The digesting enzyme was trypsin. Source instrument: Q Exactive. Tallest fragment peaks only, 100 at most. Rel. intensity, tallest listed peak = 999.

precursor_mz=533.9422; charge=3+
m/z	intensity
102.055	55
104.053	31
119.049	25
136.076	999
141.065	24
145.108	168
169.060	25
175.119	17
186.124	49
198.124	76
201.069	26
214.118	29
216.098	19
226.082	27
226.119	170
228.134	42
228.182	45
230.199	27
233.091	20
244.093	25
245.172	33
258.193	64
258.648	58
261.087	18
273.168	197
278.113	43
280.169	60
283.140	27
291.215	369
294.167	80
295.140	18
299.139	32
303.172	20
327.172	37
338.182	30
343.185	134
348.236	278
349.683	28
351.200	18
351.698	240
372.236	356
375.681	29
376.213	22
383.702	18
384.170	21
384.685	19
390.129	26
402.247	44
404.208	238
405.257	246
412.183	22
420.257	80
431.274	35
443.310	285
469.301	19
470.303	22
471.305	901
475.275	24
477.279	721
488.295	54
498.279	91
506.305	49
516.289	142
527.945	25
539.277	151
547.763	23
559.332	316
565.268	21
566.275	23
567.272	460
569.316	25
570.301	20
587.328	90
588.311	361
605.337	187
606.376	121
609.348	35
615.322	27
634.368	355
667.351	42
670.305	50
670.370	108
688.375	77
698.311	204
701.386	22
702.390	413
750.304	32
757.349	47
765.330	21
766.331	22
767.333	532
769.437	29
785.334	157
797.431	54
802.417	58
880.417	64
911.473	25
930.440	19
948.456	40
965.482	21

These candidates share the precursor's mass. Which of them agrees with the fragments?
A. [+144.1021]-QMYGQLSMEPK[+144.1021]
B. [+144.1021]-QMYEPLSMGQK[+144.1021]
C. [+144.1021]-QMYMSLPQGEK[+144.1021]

Best fit: C
Matched b and y ion counts: 4 for A, 4 for B and 11 for C.

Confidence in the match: 99%
Explained peaks: 291.215 y1; 420.257 y2; 477.279 y3; 605.337 y4; 303.172 y4++; 702.390 y5; 351.698 y5++; 273.168 b1; 404.208 b2; 567.272 b3; 698.311 b4; 402.247 y2-H2O; 587.328 y4-H2O; 588.311 y4-NH3; 294.167 y4-H2O++; 343.185 y5-NH3++; 767.333 b5-H2O; 880.417 b6-H2O; 245.172 a1; 376.213 a2; 539.277 a3; 198.124 PQ-CO internal; 226.119 PQ internal; 283.140 PQG internal; 412.183 PQGE internal; 102.055 imm. E; 104.053 imm. M; 136.076 imm. Y; 145.108 tag ion